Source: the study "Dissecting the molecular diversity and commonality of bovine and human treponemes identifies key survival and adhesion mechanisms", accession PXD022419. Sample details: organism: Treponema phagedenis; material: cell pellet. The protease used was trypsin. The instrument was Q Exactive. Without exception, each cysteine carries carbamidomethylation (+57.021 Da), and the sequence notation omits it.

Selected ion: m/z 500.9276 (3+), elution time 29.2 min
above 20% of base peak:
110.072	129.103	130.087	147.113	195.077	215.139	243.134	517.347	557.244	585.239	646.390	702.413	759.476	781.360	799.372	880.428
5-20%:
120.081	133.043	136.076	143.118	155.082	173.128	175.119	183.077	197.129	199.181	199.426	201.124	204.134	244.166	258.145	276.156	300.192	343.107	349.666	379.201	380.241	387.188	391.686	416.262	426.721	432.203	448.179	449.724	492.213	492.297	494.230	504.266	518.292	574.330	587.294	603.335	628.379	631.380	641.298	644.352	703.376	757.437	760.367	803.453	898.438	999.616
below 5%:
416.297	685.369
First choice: RMCHITVVVEEK, confident, 99%
Mods: only the fixed ones
Elemental formula: C63H109N19O19S2
Calculated mass: 1499.7589 Da
Precursor error: +1.4 ppm
Explained intensity: 46%
Cleavages seen: 8 of 11
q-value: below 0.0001
Precursor neutral mass: 1499.761 Da
Order taken from the database: R1-C3, V9-E10
Marked peaks: 110.072 [imm. H] | 129.103 [y1-H2O] | 130.087 [y1-NH3] | 133.043 [imm. C(cam)] | 147.113 [y1] | 258.145 [y2-H2O] | 276.156 [y2] | 300.192 [int TVV] | 349.666 [b5++] | 387.188 [y3-H2O] | 448.179 [b3] | 449.724 [b7++] | 504.266 [y4] | 518.292 [y9-H2O++] | 557.244 [a4] | 585.239 [b4] | 603.335 [y5] | 781.360 [b6-H2O] | 799.372 [b6] | 803.453 [y7] | 880.428 [b7-H2O] | 898.438 [b7]